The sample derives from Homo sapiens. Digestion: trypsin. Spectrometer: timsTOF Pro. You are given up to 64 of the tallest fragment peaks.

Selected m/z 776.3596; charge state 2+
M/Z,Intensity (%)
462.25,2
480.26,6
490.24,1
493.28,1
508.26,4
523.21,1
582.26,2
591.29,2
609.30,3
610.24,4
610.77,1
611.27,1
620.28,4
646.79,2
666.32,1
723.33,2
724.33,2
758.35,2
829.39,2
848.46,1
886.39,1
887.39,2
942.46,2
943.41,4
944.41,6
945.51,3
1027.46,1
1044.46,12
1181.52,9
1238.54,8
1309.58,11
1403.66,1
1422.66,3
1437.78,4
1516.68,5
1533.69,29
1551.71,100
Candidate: ELAGHTGYLSC(pam)C(pam)R
ID confidence: 99%
Lower-ranked matches: nothing close
Molecular formula: C64H102N20O21S2; Calculated mass: 1550.6970 Da; Explained intensity: 75%; Cleavages seen: 10 of 12; Protein: Guanine nucleotide-binding protein G(I)/G(S)/G(T) subunit beta-1 (GNB1, P62873); Protein positions: 138-150; Protein's organism: Homo sapiens; Precursor neutral mass: 1550.705 Da; Order not shown by the fragments: C11-R13
Fragment annotation: y3 = 523.21, y4 = 610.24, y5 = 723.33, y6 = 886.39, y7 = 943.41, y8 = 1044.46, y9 = 1181.52, y10 = 1238.54, y11 = 1309.58, y12 = 1422.66, b5 = 508.26, b6 = 609.30, b7 = 666.32, b8 = 829.39, b9 = 942.46, y9-H2O++ = 582.26, y10-H2O++ = 610.77, y10-NH3++ = 611.27, y11-NH3++ = 646.79, b5-H2O = 490.24, b6-H2O = 591.29, a5 = 480.26, prec = 1551.71